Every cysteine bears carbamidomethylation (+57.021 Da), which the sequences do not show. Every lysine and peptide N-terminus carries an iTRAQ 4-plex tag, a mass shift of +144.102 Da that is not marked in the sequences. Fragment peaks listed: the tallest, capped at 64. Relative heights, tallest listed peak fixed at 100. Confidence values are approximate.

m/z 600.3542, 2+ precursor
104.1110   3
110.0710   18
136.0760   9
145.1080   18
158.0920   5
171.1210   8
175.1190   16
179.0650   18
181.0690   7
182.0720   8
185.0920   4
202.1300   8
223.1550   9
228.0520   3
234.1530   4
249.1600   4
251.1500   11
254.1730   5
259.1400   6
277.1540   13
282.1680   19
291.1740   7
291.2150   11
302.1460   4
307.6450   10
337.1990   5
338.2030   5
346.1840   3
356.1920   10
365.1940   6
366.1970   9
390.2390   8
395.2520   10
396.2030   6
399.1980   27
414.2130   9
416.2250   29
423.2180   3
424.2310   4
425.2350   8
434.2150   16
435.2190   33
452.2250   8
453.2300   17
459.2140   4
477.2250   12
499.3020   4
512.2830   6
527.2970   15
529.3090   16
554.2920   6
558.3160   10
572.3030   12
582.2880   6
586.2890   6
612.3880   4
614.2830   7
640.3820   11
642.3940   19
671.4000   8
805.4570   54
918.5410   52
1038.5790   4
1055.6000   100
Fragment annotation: immonium H at 110.07 | immonium Y at 136.08 | intact tag at 145.11 | y1-NH3+ at 158.09 | y1+ at 175.12 | a1+ at 254.17 | b1+ at 282.17 | y3-NH3+ at 302.15 | int IYL at 390.24 | b2+ at 395.25 | y4-NH3+ at 399.20 | y4+ at 416.23 | y5-NH3+ at 512.28 | y5+ at 529.31 | b3+ at 558.32 | y6+ at 642.39 | b4+ at 671.40 | y7+ at 805.46 | y8+ at 918.54
Best candidate: HIYLLPSGR
Estimated confidence: 99%
Mods: only the fixed ones
Formula: C53[13C]3H90N15[15N]O13
Error: -0.5 ppm
Measured neutral mass: 1198.694 Da
Residues whose order the peaks leave open: P6-G8

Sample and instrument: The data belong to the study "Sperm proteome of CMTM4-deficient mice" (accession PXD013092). Organism of origin: Mus musculus. Recorded for this sample: material: sperm; itraq mix: Cmtm4 knockout and wild type. The protease used was trypsin. Source instrument: Q Exactive.